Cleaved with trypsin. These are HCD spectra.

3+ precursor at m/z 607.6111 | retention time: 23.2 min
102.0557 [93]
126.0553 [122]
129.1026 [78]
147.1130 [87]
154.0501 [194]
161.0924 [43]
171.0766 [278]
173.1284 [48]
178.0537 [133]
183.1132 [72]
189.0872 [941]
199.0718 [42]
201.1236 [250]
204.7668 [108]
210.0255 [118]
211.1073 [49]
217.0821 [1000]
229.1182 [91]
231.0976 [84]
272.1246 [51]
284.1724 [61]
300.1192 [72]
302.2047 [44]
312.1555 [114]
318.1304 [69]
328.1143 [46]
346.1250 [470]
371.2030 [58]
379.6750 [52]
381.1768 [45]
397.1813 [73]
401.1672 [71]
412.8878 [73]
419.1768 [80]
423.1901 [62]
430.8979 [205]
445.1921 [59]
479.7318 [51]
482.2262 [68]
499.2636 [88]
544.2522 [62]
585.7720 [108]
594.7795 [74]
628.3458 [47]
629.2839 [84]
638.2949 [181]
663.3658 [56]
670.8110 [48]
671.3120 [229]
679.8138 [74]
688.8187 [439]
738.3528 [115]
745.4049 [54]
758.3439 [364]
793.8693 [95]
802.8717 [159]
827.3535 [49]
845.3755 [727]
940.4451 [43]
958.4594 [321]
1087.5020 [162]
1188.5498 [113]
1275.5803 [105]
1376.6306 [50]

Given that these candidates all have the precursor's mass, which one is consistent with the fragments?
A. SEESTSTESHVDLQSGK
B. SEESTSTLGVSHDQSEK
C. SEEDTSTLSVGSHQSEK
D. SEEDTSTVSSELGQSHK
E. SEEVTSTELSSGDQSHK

Final answer: E, SEEVTSTELSSGDQSHK.

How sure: confident
Identified fragments:
- y1, 147.1130
- y2, 284.1724
- y3, 371.2030
- y4, 499.2636
- y6, 671.3120
- y7, 758.3439
- y7(2+), 379.6750
- y8, 845.3755
- y8(2+), 423.1901
- y9, 958.4594
- y9(2+), 479.7318
- y10, 1087.5020
- y10(2+), 544.2522
- y11, 1188.5498
- y11(2+), 594.7795
- y12, 1275.5803
- y12(2+), 638.2949
- y13, 1376.6306
- y13(2+), 688.8187
- y14(2+), 738.3528
- y15(2+), 802.8717
- b2, 217.0821
- b3, 346.1250
- b4, 445.1921
- y1-H2O, 129.1026
- y9-H2O, 940.4451
- y11-H2O(2+), 585.7720
- y12-H2O(2+), 629.2839
- y13-H2O(2+), 679.8138
- y15-H2O(2+), 793.8693
- b2-H2O, 199.0718
- b3-H2O, 328.1143
- a2, 189.0872
- a3, 318.1304
- int(VT-CO), 173.1284
- int(VT-H2O), 183.1132
- int(VT), 201.1236
- int(EV-H2O), 211.1073
- int(EV), 229.1182
- int(TE), 231.0976
- int(TSTE), 419.1768
- E immonium, 102.0557